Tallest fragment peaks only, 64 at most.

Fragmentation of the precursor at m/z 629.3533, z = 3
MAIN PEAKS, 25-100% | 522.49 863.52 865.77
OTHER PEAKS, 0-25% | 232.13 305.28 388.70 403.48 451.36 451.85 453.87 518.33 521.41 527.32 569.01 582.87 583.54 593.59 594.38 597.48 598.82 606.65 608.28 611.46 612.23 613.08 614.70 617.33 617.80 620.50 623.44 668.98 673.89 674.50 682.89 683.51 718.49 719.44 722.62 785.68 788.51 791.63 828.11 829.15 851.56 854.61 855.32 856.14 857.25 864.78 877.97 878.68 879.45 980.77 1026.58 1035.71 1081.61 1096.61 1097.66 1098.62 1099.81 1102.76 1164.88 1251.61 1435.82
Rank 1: (tmtpro)-RNTETEESLAK(tmtpro)
Confidence: confident, 99%
Share of listed intensity explained: 31% | Observed mass: 1885.038 Da | Peptide ends: one end was not made by the enzyme
Identified fragments:
403.48  b4++
451.36  y1
453.87  b5++
518.33  b6++
522.49  y2
582.87  b7++
673.89  b9-H2O++
682.89  b9++
718.49  b10++
722.62  y4
851.56  y5
1035.71  b6
1081.61  y7
1251.61  b8
1435.82  b10

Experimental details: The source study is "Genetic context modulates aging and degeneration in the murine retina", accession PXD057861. Organism(s): Mus musculus. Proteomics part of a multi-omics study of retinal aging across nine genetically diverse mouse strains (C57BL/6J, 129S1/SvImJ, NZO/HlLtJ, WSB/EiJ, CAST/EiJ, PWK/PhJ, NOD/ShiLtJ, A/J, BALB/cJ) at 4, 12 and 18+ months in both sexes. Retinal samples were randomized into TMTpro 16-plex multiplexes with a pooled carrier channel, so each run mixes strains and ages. Enzymatic digestion was performed using trypsin. For these measurements the instrument was Orbitrap Eclipse and fragmentation was done by CID. MS2 resolution: low (0.5 m/z tolerance).